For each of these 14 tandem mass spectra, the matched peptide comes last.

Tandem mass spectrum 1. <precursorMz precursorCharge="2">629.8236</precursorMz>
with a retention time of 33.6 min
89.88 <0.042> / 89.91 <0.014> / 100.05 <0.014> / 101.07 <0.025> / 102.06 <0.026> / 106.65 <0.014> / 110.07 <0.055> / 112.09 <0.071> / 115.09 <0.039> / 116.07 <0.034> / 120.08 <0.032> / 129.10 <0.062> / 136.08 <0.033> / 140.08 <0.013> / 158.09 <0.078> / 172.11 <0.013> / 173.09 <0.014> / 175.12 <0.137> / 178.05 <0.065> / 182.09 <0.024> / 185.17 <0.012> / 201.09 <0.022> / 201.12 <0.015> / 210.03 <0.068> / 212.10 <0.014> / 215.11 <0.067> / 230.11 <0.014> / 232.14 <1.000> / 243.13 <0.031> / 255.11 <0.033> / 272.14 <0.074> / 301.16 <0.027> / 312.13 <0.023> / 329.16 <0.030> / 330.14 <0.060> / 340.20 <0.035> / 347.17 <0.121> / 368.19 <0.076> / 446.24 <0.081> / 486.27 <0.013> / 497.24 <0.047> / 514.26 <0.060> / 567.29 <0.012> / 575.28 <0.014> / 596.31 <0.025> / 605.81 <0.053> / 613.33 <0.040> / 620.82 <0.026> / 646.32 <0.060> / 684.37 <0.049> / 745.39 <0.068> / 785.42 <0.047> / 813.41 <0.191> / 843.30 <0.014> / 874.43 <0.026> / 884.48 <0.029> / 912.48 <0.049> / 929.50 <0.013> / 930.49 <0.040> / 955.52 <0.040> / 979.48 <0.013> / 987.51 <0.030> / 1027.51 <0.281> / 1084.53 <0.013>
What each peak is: 175.12 [y1+] | 232.14 [y2+] | 575.28 [y5+] | 646.32 [y6+] | 243.13 [b2+] | 613.33 [b5+] | 684.37 [b6+] | 1027.51 [b9+] | 1084.53 [b10+] | 158.09 [y1-NH3+] | 215.11 [y2-NH3+] | 620.82 [precursor-H2O++] | 212.10 [int(QT-H2O)] | 230.11 [int(QT)] | 101.07 [immonium Q] | 102.06 [immonium E] | 112.09 [immonium R-NH3]
Possible identities:
1. LEEQIANQTGR, probability 90%

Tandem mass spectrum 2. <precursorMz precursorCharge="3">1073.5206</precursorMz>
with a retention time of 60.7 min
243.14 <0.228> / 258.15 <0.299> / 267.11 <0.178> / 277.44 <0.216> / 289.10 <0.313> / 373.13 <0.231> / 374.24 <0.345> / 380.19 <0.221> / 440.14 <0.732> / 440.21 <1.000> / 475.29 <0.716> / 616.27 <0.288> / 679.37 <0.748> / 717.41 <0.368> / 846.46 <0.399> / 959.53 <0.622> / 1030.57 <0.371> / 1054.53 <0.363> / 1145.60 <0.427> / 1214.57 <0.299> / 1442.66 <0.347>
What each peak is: 374.24 [y3+] | 475.29 [y4+] | 717.41 [y6+] | 846.46 [y7+] | 959.53 [y8+] | 1030.57 [y9+] | 1145.60 [y10+] | 380.19 [b3+] | 679.37 [b6+] | 1054.53 [b9+] | 1214.57 [b10+] | 258.15 [y2-NH3+] | 243.14 [int(EL)] | 267.11 [int(HE)] | 289.10 [int(C[+57.0215]Q)] | 373.13 [int(DQE)]
Possible identities:
1. IHESIVM[+15.9949]DLC[+57.0215]QVFDQELDALEIETVQK, probability 90%

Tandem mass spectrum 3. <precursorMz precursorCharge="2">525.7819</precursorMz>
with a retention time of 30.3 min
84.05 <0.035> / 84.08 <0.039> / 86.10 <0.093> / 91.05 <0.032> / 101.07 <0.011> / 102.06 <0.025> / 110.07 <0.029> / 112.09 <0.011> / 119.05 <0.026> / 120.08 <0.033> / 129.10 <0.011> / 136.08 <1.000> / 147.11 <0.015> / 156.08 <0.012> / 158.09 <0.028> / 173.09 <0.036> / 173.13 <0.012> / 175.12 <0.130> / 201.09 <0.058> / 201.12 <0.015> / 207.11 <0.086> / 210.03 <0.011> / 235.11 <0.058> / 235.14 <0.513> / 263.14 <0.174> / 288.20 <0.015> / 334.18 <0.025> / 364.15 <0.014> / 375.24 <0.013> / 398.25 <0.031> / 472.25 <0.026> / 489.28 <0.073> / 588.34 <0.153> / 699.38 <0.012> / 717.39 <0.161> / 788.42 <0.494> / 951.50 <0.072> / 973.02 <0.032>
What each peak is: 175.12 [y1+] | 288.20 [y2+] | 375.24 [y3+] | 489.28 [y4+] | 588.34 [y5+] | 717.39 [y6+] | 788.42 [y7+] | 951.50 [y8+] | 263.14 [b2+] | 334.18 [b3+] | 158.09 [y1-NH3+] | 472.25 [y4-NH3+] | 699.38 [y6-H2O+] | 235.14 [a2+] | 173.09 [int(AE-CO)] | 173.13 [int(SL-CO)] | 201.09 [int(AE)] | 201.12 [int(SL)] | 207.11 [int(YA-CO)] | 235.11 [int(YA)] | 364.15 [int(YAE)] | 84.05 [immonium E-H2O] | 86.10 [immonium L/I] | 102.06 [immonium E] | 112.09 [immonium R-NH3] | 136.08 [immonium Y]
Possible identities:
1. VYAEVNSLR, probability 99%

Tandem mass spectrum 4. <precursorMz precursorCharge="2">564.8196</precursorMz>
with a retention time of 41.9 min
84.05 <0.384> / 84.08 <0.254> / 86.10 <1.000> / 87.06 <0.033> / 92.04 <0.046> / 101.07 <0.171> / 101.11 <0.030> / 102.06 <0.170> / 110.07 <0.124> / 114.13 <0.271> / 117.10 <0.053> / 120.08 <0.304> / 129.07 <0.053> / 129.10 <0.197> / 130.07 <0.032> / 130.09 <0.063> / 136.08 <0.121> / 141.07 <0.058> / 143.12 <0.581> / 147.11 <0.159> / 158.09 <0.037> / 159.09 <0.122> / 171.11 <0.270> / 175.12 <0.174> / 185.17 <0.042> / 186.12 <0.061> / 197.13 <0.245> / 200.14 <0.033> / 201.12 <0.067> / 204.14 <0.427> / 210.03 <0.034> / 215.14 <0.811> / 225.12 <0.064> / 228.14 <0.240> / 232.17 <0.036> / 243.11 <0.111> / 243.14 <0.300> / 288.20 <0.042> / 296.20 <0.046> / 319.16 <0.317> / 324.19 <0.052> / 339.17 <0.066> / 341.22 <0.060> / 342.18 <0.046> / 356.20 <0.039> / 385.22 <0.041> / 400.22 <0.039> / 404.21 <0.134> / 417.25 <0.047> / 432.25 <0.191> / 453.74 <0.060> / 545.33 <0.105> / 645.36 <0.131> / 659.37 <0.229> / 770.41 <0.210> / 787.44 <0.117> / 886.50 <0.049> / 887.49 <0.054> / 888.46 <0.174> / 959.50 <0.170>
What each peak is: 147.11 [y1+] | 204.14 [y2+] | 319.16 [y3+] | 432.25 [y4+] | 545.33 [y5+] | 659.37 [y6+] | 787.44 [y7+] | 886.50 [y8+] | 243.14 [b2+] | 129.10 [y1-H2O+] | 130.09 [y1-NH3+] | 186.12 [y2-H2O+] | 770.41 [y7-NH3+] | 225.12 [b2-H2O+] | 324.19 [b3-H2O+] | 102.06 [a1+] | 215.14 [a2+] | 200.14 [int(VQ-CO)] | 228.14 [int(VQ)] | 243.11 [int(QN)] | 341.22 [int(LVQ)] | 342.18 [int(VQN)] | 356.20 [int(QNL)] | 84.05 [immonium E-H2O] | 84.08 [immonium K-NH3] | 86.10 [immonium L/I] | 87.06 [immonium N] | 101.07 [immonium Q] | 101.11 [immonium K]
Possible identities:
1. ELVQNLLDGK, probability 99%

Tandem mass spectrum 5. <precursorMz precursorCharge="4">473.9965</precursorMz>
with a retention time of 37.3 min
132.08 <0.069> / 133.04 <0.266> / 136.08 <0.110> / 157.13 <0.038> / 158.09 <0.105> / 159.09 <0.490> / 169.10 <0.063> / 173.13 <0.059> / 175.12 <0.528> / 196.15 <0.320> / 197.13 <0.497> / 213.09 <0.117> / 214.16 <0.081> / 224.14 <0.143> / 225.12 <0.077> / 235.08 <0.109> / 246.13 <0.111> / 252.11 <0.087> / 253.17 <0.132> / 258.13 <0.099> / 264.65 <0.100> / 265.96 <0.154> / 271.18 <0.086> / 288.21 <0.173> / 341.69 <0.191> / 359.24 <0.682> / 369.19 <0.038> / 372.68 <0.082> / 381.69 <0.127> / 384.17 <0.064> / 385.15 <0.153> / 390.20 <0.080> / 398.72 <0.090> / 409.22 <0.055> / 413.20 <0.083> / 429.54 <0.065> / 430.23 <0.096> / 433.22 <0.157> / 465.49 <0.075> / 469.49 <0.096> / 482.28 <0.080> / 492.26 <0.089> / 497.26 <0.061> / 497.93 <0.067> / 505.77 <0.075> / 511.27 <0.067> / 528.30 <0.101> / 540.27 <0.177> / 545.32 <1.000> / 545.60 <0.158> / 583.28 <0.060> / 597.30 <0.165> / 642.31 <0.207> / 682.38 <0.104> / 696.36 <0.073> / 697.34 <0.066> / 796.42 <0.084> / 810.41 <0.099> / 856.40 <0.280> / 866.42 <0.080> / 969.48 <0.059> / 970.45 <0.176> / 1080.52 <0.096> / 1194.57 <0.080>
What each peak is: 175.12 [y1+] | 288.21 [y2+] | 359.24 [y3+] | 545.32 [y4+] | 682.38 [y5+] | 341.69 [y5++] | 796.42 [y6+] | 398.72 [y6++] | 505.77 [y8++] | 497.93 [y12+++] | 158.09 [y1-NH3+] | 271.18 [y2-NH3+] | 528.30 [y4-NH3+] | 264.65 [y4-NH3++] | 390.20 [y6-NH3++] | 224.14 [b2-H2O+] | 225.12 [b2-NH3+] | 384.17 [b3-H2O+] | 385.15 [b3-NH3+] | 497.26 [b4-H2O+] | 866.42 [b7-NH3+] | 433.22 [b7-H2O++] | 1080.52 [b9-NH3+] | 540.27 [b9-H2O++] | 1194.57 [b10-NH3+] | 597.30 [b10-H2O++] | 214.16 [a2+] | 469.49 [precursor-H2O++++] | 213.09 [int(PD)] | 252.11 [int(NH)] | 258.13 [int(WA)] | 369.19 [int(RPD)] | 430.23 [int(C[+57.0215]LR)] | 482.28 [int(LRPD)] | 133.04 [immonium C(cam)] | 159.09 [immonium W]
Possible identities:
1. QLC[+57.0215]LRPDVDNHWALR, probability 99%

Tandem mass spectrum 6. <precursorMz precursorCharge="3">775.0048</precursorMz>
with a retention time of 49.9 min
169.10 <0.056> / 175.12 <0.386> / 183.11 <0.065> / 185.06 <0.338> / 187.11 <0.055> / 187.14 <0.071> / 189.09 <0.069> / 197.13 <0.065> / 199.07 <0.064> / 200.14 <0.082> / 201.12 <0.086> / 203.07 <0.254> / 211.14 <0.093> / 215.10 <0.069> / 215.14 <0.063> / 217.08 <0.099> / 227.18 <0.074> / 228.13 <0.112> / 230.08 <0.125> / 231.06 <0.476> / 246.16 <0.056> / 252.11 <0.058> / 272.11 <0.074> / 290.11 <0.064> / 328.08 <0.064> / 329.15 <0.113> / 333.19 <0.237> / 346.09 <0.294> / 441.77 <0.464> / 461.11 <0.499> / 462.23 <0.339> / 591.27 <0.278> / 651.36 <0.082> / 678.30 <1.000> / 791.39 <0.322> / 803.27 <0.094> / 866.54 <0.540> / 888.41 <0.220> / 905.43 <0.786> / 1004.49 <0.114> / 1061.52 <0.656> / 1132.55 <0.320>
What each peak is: 175.12 [y1+] | 246.16 [y2+] | 333.19 [y3+] | 462.23 [y4+] | 591.27 [y5+] | 678.30 [y6+] | 791.39 [y7+] | 905.43 [y8+] | 1061.52 [y10+] | 1132.55 [y11+] | 231.06 [b2+] | 346.09 [b3+] | 461.11 [b4+] | 803.27 [b7+] | 888.41 [y8-NH3+] | 328.08 [b3-H2O+] | 203.07 [a2+] | 183.11 [int(LS-H2O)] | 187.11 [int(DV-CO)] | 189.09 [int(SE-CO)] | 199.07 [int(SE-H2O)] | 200.14 [int(IN-CO)] | 201.12 [int(LS)] | 215.10 [int(DV)] | 217.08 [int(SE)] | 228.13 [int(IN)] | 230.08 [int(ND)] | 272.11 [int(ASM-H2O)] | 290.11 [int(ASM)] | 329.15 [int(NDV)]
Possible identities:
1. DDDDINDVASMAGVNLSEESAR, probability 99%

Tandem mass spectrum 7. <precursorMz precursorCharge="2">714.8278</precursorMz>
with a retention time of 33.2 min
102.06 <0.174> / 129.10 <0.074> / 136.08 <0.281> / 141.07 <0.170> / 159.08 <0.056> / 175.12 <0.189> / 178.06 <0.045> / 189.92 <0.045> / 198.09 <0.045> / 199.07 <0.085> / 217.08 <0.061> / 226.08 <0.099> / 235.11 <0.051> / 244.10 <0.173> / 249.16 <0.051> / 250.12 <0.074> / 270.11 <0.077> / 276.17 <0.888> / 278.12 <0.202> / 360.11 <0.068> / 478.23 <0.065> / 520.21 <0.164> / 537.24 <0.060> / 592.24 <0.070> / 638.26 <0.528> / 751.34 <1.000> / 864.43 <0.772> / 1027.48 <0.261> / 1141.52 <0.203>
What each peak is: 175.12 [y1+] | 276.17 [y2+] | 478.23 [y4+] | 638.26 [y5+] | 751.34 [y6+] | 864.43 [y7+] | 159.08 [b2+] | 141.07 [b2-H2O+] | 270.11 [b3-H2O+] | 199.07 [int(SE-H2O)] | 217.08 [int(SE)] | 226.08 [int(EN-H2O)] | 244.10 [int(EN)] | 250.12 [int(NY-CO)] | 278.12 [int(NY)] | 102.06 [immonium E] | 136.08 [immonium Y]
Possible identities:
1. ASENYILC[+57.0215]SDTR, probability 99%

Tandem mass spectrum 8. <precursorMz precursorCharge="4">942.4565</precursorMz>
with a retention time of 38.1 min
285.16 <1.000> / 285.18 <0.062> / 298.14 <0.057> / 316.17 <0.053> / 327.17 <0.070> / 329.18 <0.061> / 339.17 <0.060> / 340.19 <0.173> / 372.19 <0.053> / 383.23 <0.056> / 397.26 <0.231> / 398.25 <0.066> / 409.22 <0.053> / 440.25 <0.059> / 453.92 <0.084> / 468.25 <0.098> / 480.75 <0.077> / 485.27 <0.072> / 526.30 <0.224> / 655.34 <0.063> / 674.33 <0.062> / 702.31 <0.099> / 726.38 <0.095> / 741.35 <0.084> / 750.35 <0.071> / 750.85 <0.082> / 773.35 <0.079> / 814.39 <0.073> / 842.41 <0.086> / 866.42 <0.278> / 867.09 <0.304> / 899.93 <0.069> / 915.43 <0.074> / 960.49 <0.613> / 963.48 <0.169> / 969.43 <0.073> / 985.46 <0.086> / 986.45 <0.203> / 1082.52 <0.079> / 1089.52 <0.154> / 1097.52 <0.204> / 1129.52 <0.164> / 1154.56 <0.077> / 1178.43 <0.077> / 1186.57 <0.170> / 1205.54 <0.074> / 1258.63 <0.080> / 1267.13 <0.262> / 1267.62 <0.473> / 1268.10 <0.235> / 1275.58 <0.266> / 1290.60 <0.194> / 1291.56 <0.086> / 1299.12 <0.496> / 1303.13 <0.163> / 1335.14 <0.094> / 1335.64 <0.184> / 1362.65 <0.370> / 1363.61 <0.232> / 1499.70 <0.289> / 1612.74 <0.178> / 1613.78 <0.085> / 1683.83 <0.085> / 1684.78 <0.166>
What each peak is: 397.26 [y3+] | 526.30 [y4+] | 655.34 [y5+] | 726.38 [y6+] | 960.49 [y8+] | 480.75 [y8++] | 1089.52 [y9+] | 1275.58 [y11+] | 1362.65 [y12+] | 1499.70 [y13+] | 750.35 [y13++] | 1683.83 [y15+] | 842.41 [y15++] | 963.48 [y17++] | 1129.52 [y20++] | 1299.12 [y23++] | 866.42 [y23+++] | 899.93 [y33++++] | 285.16 [b3+] | 398.25 [b4+] | 485.27 [b5+] | 986.45 [b10+] | 1267.62 [b13+] | 741.35 [y13-H2O++] | 1267.13 [y23-CH4SO++] | 1290.60 [y23-NH3++] | 468.25 [b5-NH3+] | 969.43 [b10-NH3+] | 1082.52 [b11-NH3+] | 1612.74 [b31-NH3++] | 298.14 [int(APE)] | 340.19 [int(PEI)] | 409.22 [int(ALHS)] | 750.85 [y13++ M+1]
Possible identities:
1. GINLSSGDQNLAPEIGM[+15.9949]QEIALHSGEEPHAEEHLK, probability 99%

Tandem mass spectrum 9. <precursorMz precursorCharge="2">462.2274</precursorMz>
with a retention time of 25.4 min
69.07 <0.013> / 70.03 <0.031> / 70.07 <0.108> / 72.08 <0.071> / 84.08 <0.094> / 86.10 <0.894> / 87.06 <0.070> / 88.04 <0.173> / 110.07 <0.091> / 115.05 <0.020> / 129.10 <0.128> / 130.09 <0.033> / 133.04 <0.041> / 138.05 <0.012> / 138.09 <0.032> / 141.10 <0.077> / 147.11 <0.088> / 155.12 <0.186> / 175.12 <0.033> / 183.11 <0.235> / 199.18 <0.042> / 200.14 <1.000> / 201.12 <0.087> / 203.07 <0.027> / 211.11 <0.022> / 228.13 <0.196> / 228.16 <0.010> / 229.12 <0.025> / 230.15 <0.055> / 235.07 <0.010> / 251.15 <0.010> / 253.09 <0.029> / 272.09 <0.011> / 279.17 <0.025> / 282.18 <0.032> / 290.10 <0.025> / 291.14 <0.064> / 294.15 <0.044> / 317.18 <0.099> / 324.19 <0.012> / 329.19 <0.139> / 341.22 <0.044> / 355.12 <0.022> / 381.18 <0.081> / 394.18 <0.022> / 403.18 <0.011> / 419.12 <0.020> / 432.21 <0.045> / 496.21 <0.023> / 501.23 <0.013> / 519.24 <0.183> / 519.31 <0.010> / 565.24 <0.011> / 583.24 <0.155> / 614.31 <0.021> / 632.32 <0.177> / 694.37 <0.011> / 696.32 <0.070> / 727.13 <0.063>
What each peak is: 147.11 [y1+] | 294.15 [y2+] | 381.18 [y3+] | 496.21 [y4+] | 583.24 [y5+] | 696.32 [y6+] | 228.13 [b2+] | 341.22 [b3+] | 129.10 [y1-H2O+] | 130.09 [y1-NH3+] | 230.15 [y2-CH4SO+] | 317.18 [y3-CH4SO+] | 432.21 [y4-CH4SO+] | 519.24 [y5-CH4SO+] | 632.32 [y6-CH4SO+] | 211.11 [b2-NH3+] | 324.19 [b3-NH3+] | 87.06 [a1+] | 200.14 [a2+] | 183.11 [int(IS-H2O)] | 201.12 [int(IS)] | 203.07 [int(SD)] | 235.07 [int(SM[+15.9949])] | 272.09 [int(SDS-H2O)] | 290.10 [int(SDS)] | 403.18 [int(ISDS)] | 84.08 [immonium K-NH3] | 86.10 [immonium L/I] | 88.04 [immonium D]
Possible identities:
1. NLISDSM[+15.9949]K, probability 99%

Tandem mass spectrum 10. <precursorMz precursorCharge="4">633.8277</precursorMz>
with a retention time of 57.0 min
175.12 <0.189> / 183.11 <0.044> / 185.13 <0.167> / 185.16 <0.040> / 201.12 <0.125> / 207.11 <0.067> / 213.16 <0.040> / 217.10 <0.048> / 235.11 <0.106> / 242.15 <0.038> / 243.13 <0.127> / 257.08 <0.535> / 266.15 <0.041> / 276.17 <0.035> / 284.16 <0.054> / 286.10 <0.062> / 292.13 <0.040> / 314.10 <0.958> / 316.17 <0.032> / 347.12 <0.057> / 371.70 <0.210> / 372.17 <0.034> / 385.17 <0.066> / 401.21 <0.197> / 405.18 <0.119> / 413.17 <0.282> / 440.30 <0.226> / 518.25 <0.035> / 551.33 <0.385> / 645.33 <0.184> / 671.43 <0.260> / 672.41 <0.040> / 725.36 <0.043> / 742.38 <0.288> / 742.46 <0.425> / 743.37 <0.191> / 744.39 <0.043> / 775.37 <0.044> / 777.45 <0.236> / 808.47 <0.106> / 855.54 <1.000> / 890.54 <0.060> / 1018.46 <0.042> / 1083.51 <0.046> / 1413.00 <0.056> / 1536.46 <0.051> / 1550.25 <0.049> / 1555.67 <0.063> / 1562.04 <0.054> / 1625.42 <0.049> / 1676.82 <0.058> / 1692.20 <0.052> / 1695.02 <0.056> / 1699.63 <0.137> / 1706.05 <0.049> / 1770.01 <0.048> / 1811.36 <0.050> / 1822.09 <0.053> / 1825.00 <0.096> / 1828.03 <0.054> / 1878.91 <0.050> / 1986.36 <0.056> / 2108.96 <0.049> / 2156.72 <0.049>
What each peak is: 175.12 [y1+] | 401.21 [y3+] | 645.33 [y5+] | 742.38 [y6+] | 371.70 [y6++] | 1018.46 [y8+] | 201.12 [b2+] | 775.37 [b8+] | 725.36 [y6-NH3+] | 1083.51 [y9-CH4SO+] | 183.11 [b2-H2O+] | 284.16 [b3-H2O+]
Possible identities:
1. LSTVASTDILATVLEEM[+15.9949]PPFPER, probability 90%

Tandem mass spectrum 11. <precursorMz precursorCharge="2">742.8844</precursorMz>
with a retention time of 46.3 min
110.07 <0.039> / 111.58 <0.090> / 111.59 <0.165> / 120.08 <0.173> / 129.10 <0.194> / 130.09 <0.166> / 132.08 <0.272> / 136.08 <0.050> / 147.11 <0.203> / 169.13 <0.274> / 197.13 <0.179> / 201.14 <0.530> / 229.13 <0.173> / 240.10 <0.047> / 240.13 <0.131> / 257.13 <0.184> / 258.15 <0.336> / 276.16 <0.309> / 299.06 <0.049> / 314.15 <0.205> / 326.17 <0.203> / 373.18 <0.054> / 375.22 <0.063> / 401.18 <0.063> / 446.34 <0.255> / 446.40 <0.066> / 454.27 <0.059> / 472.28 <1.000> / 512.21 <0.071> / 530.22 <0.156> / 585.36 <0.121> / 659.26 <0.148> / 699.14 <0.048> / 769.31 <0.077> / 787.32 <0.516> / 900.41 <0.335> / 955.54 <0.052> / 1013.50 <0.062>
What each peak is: 147.11 [y1+] | 900.41 [y7+] | 1013.50 [y8+] | 258.15 [b2+] | 472.28 [b4+] | 585.36 [b5+] | 129.10 [y1-H2O+] | 130.09 [y1-NH3+] | 240.13 [b2-H2O+] | 454.27 [b4-H2O+] | 110.07 [immonium H]
Possible identities:
1. KEITIRGEHC[+57.0215]NK, probability 90%

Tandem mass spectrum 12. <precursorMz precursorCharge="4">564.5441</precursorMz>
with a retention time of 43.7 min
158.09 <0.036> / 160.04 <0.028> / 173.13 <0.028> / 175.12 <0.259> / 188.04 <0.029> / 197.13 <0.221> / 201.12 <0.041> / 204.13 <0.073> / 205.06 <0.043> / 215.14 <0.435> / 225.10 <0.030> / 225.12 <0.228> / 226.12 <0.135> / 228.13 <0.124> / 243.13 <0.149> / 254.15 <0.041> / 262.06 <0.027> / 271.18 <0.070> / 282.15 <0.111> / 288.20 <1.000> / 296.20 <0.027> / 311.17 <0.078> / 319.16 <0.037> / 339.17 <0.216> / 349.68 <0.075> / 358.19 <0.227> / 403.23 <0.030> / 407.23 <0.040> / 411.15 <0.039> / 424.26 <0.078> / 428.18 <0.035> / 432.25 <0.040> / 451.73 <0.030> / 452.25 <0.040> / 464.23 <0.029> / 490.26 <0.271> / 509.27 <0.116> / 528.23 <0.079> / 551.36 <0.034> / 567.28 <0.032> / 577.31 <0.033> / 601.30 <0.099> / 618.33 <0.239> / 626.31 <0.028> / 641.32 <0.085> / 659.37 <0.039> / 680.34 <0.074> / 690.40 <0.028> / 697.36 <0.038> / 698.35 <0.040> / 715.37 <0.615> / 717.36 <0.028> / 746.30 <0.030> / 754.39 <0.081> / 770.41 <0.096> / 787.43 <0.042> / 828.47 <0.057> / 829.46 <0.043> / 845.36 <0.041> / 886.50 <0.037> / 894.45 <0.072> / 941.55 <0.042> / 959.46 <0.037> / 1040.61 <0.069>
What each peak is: 175.12 [y1+] | 288.20 [y2+] | 403.23 [y3+] | 490.26 [y4+] | 618.33 [y5+] | 715.37 [y6+] | 358.19 [y6++] | 828.47 [y7+] | 941.55 [y8+] | 1040.61 [y9+] | 243.13 [b2+] | 158.09 [y1-NH3+] | 271.18 [y2-NH3+] | 601.30 [y5-NH3+] | 697.36 [y6-H2O+] | 698.35 [y6-NH3+] | 349.68 [y6-NH3++] | 225.12 [b2-H2O+] | 282.15 [b3-H2O+] | 339.17 [b4-H2O+] | 452.25 [b5-H2O+] | 509.27 [b6-H2O+] | 215.14 [a2+] | 173.13 [int(LS-CO)] | 201.12 [int(LS)] | 205.06 [int(GM[+15.9949])] | 226.12 [int(PQ)] | 228.13 [int(LGG)] | 428.18 [int(PQSD)]
Possible identities:
1. ELGGLGM[+15.9949]LSM[+15.9949]GHVLIPQSDLR, probability 99%

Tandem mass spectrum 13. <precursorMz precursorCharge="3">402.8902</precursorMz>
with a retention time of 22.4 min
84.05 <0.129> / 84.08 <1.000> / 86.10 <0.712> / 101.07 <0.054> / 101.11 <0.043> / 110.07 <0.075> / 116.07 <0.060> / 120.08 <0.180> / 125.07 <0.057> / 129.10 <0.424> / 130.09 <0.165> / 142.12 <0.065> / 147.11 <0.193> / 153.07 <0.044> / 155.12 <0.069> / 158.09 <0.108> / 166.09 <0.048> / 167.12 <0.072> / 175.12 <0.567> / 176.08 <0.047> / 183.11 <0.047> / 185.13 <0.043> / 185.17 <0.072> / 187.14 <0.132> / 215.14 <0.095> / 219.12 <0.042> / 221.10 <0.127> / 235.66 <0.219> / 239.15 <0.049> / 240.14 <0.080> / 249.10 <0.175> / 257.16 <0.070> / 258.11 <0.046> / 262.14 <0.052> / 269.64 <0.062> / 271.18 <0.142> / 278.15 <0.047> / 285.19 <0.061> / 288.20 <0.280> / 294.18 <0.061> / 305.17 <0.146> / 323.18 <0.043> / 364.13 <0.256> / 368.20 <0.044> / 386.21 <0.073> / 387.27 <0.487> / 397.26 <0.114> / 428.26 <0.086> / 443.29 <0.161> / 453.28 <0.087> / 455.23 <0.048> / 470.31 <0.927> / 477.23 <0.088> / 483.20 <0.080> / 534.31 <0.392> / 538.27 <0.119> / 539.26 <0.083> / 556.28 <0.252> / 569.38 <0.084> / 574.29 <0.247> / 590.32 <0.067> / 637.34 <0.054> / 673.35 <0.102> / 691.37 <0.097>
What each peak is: 175.12 [y1+] | 288.20 [y2+] | 387.27 [y3+] | 534.31 [y4+] | 257.16 [b2+] | 386.21 [b3+] | 574.29 [b5+] | 673.35 [b6+] | 158.09 [y1-NH3+] | 271.18 [y2-NH3+] | 470.31 [y4-CH4SO+] | 569.38 [y5-CH4SO+] | 239.15 [b2-H2O+] | 240.14 [b2-NH3+] | 120.08 [b2-H2O++] | 368.20 [b3-H2O+] | 455.23 [b4-H2O+] | 556.28 [b5-H2O+] | 101.11 [a1+] | 84.05 [immonium E-H2O] | 84.08 [immonium K-NH3] | 86.10 [immonium L/I] | 101.07 [immonium Q]
Possible identities:
1. KQESTVM[+15.9949]VLR, probability 99%

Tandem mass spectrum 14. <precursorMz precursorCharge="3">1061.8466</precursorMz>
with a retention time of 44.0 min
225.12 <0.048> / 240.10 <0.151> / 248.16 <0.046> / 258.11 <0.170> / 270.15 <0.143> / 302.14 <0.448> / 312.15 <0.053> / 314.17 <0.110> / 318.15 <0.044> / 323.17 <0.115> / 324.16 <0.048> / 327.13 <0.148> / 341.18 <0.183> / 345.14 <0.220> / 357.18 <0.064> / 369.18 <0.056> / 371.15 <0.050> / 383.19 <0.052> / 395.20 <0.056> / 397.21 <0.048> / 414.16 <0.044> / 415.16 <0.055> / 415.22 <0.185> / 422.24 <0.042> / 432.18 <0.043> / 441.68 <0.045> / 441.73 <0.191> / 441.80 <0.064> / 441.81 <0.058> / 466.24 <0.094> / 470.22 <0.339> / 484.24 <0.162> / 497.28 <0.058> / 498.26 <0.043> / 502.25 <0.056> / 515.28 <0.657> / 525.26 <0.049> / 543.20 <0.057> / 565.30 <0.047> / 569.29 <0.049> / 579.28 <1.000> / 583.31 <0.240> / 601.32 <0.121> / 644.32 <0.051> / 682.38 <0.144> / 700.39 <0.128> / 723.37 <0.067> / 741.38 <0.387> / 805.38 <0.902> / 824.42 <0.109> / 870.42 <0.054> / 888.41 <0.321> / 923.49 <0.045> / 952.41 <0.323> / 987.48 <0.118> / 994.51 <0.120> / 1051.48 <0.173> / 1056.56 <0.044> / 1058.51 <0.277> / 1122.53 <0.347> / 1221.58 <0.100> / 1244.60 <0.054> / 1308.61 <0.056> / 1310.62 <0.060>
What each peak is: 248.16 [y2+] | 395.20 [y3+] | 579.28 [y5+] | 805.38 [y7+] | 952.41 [y8+] | 1051.48 [y9+] | 1122.53 [y10+] | 1221.58 [y11+] | 1308.61 [y12+] | 302.14 [b3+] | 415.22 [b4+] | 502.25 [b5+] | 601.32 [b6+] | 700.39 [b7+] | 515.28 [y5-CH4SO+] | 644.32 [y6-CH4SO+] | 741.38 [y7-CH4SO+] | 888.41 [y8-CH4SO+] | 987.48 [y9-CH4SO+] | 397.21 [b4-H2O+] | 484.24 [b5-H2O+] | 583.31 [b6-H2O+] | 682.38 [b7-H2O+] | 1056.56 [b11-H2O+] | 240.10 [int(EQ-H2O)] | 258.11 [int(EQ)] | 314.17 [int(AEL)] | 318.15 [int(AVM[+15.9949])] | 324.16 [int(PEP)] | 327.13 [int(SEQ-H2O)] | 345.14 [int(SEQ)] | 432.18 [int(SEQS)]
Possible identities:
1. TAELSVVSTSVISEQSEQSVAVM[+15.9949]PEPSM[+15.9949]TK, probability 90%

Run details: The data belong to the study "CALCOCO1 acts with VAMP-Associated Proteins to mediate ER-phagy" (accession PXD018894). The sample was obtained from Homo sapiens. The peptides come from proteins digested with trypsin. Fragmentation: HCD; instrument: Q Exactive.